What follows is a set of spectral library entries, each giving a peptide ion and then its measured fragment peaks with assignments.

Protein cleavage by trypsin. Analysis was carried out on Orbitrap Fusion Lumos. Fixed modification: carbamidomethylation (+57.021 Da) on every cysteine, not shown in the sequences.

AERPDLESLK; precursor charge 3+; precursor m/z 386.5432
110.071 140
120.081 268
129.103 589 y_1-H2O
130.086 332 y_1-NH3
136.076 265
143.118 112
145.097 97
147.113 581 y_1
162.091 115
173.092 175 a_2
173.129 156
175.119 547
183.149 89
199.181 80
204.134 161
207.113 1000
213.087 75
226.119 120
235.108 87
244.130 136
244.166 114
246.127 115
249.160 245
257.623 78
260.197 164 y_2
261.156 470
269.125 85
286.147 73
319.162 206
326.172 104 internal PDL
347.229 175 y_3
357.189 92 b_3
369.189 144 internal RPD
374.240 217
399.210 481
458.261 122 y_4-H2O
476.272 94 y_4
498.231 240 internal ERPD
514.238 407
529.297 99
530.301 281
537.303 283
546.287 161
569.268 889 b_5
611.314 140
627.321 141
634.301 125
654.350 118
658.378 128
659.372 193
682.350 96 b_6
684.343 149
684.365 130
698.344 108
707.354 79
740.358 166
783.429 95 y_7-H2O
799.404 93
809.379 143
827.389 213
912.479 186
957.536 135 y_8
1068.568 96 y_9-H2O
1086.579 172 y_9
ID confidence: confident

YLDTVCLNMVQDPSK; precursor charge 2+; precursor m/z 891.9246
147.113 79 y_1
157.097 56
175.119 83
185.092 74
201.123 56
209.103 103
212.104 51
213.087 157
230.114 1000
234.145 56 y_2
244.130 58
246.127 44
249.124 45
249.160 123 a_2
258.091 60
272.125 78
274.123 52
277.155 49 b_2
284.124 62
310.151 54
317.146 199
317.175 145
321.178 105
331.143 53
331.198 155 y_3
361.154 46
388.164 57
392.183 56 b_3
397.208 43
405.160 49
451.229 50
466.233 65
475.225 40 b_4-H2O
484.242 111
574.282 61 y_5
583.309 93
597.327 54
673.352 57 y_6
694.322 122
696.392 93
700.357 52
717.305 42
718.339 46
765.412 95
777.371 87
783.425 100
804.396 42 y_7
819.392 74
841.358 65
905.460 118
918.452 123
928.480 72
946.484 157
989.503 74
1004.512 67
1017.523 206
1031.517 42 y_9
1041.484 40
1088.568 112
1117.605 47
1157.590 58
1191.558 88 y_10
1573.862 48
1574.835 44
ID confidence: confident